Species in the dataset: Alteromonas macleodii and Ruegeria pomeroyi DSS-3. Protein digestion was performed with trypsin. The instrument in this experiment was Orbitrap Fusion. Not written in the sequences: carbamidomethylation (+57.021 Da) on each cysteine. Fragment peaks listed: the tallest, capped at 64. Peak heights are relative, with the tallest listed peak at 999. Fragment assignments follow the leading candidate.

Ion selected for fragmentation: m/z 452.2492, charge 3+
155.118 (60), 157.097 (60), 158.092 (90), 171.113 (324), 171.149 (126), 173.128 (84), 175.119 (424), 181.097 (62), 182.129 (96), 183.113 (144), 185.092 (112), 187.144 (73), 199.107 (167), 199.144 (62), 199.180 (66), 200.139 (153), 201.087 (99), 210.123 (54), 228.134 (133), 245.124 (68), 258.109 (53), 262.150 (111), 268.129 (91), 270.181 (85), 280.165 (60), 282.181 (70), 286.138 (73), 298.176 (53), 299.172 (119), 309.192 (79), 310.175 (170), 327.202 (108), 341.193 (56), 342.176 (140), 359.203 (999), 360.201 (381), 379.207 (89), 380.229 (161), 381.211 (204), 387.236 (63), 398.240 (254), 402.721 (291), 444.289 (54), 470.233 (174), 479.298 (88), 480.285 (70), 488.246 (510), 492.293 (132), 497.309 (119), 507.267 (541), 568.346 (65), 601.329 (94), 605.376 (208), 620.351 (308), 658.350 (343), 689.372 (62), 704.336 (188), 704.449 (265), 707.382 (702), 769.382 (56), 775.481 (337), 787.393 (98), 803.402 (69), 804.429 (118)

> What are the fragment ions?
359.20: y3, 488.25: y4, 175.12: y1, 658.35: y6, 171.11: int(VA), 398.24: b4, 381.21: b4-NH3, 470.23: y4-H2O, 310.18: b3-NH3, 380.23: b4-H2O, 200.14: a2, 342.18: y3-NH3, 228.13: b2, 171.15: int(VV-CO), 497.31: b5, 185.09: int(PS), 262.15: y2, 327.20: b3, 201.09: int(AE), 787.39: y7, 601.33: y5, 158.09: y1-NH3, 479.30: b5-H2O, 270.18: int(VVA), 309.19: b3-H2O, 480.29: b5-NH3, 245.12: y2-NH3, 568.35: b6, 199.14: int(VV), 157.10: int(PS-CO), 769.38: y7-H2O, 341.19: y3-H2O, 210.12: b2-H2O, 258.11: int(AEG)

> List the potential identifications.
QVVAVAEGIEPSR
Confidence in the match: 0.99
Probable co-eluting peptide: KAVLLGFR (2+, m/z 452.29): 379.21: y3, 492.29: y4, 605.38: y5, 704.45: y6, 775.48: y7